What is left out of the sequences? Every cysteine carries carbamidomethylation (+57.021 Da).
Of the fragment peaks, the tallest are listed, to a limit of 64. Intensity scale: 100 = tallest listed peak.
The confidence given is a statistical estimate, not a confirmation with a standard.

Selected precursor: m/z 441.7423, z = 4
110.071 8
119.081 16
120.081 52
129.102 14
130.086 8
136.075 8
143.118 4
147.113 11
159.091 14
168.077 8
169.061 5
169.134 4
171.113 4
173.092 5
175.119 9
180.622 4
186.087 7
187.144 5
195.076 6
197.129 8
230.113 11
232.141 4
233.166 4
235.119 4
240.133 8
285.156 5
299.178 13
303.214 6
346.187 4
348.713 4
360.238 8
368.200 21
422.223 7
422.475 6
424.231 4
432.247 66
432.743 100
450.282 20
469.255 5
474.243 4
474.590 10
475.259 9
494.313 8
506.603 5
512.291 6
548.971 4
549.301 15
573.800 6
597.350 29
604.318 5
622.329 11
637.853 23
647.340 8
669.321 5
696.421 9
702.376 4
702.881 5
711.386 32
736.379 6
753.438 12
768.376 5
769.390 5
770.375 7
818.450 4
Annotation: 147.113 (y1 +K); 303.214 (y2 +R); 360.238 (y3 +G); 180.622 (y3^2+); 475.259 (y4 +D); 159.091 (y4^3+); 622.329 (y5 +F); 818.450 (y7 +PV); 637.853 (y11^2+); 711.386 (y12^2+ +F); 474.590 (y12^3+); 512.291 (y13^3+ +I); 230.113 (b2 +TQ); 129.102 (y1-18); 130.086 (y1-17); 604.318 (y5-18); 702.376 (y12-18^2+); 120.081 (F immonium); 702.881 (y12-18^2+ 13C)
Candidates, best first:
1. TQIFGDRKPVFDGRK (0.99)
Modifications: none; Error: -4.4 ppm; Bonds covered: 9 of 14; Order taken from the database: T1-Q2, G5-K8, P9-V10

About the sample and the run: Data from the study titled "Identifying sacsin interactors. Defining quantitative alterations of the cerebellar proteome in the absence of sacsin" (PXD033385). The study's record names Homo sapiens and Mus musculus. The protease here was trypsin. Fragmentation: HCD.